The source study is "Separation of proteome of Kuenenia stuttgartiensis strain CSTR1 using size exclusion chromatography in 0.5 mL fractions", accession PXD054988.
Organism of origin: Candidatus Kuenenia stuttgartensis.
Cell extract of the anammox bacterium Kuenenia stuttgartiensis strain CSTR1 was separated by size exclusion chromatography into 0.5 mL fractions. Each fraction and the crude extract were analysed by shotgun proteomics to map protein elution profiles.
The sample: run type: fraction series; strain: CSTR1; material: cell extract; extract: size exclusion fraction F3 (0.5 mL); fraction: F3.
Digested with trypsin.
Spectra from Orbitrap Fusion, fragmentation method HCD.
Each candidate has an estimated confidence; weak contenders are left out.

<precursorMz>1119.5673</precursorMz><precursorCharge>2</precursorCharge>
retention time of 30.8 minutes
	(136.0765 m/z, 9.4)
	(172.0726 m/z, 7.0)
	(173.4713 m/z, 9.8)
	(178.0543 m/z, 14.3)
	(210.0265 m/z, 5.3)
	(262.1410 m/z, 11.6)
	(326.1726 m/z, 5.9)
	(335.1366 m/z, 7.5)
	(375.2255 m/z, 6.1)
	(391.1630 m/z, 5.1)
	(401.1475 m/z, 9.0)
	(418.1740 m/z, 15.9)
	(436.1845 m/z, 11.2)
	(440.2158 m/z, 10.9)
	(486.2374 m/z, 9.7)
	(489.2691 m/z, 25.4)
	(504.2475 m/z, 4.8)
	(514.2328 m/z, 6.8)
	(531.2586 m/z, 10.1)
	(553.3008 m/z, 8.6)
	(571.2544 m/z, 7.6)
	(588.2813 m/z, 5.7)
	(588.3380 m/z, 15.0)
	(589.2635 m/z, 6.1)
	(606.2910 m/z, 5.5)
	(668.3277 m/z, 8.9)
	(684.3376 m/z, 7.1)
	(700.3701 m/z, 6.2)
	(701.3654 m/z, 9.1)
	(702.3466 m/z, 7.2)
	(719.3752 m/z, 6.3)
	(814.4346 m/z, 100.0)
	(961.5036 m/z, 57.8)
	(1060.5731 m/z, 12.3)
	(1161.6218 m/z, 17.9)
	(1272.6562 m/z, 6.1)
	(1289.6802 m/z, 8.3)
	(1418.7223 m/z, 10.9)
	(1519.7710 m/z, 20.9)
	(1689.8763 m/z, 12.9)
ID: GNYTLGLTEQTVFPEVNIDK
Chance of being right: 0.99
Close rivals: -
Modified residues: none
Precursor mass error: -0.7 ppm
Backbone bonds with an ion: 16 of 19
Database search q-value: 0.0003
Protein match: Large ribosomal subunit protein uL5 (rplE, Q1Q145)
Protein's organism: Kuenenia stuttgartiensis
Observed mass: 2237.120 Da
Explained peaks: Imm-Y = 136.0765 | b2 = 172.0726 | y2 = 262.1410 | int. PEV = 326.1726 | b3 = 335.1366 | y3 = 375.2255 | b4-H2O = 418.1740 | b4 = 436.1845 | int. PEVN = 440.2158 | y4 = 489.2691 | b5-H2O = 531.2586 | int. PEVNI = 553.3008 | b6-H2O = 588.2813 | y5 = 588.3380 | b6-NH3 = 589.2635 | b6 = 606.2910 | int. PEVNID = 668.3277 | b7-H2O = 701.3654 | b7-NH3 = 702.3466 | b7 = 719.3752 | y7 = 814.4346 | y8 = 961.5036 | y9 = 1060.5731 | y10 = 1161.6218 | y11-NH3 = 1272.6562 | y11 = 1289.6802 | y12 = 1418.7223 | y13 = 1519.7710 | y15 = 1689.8763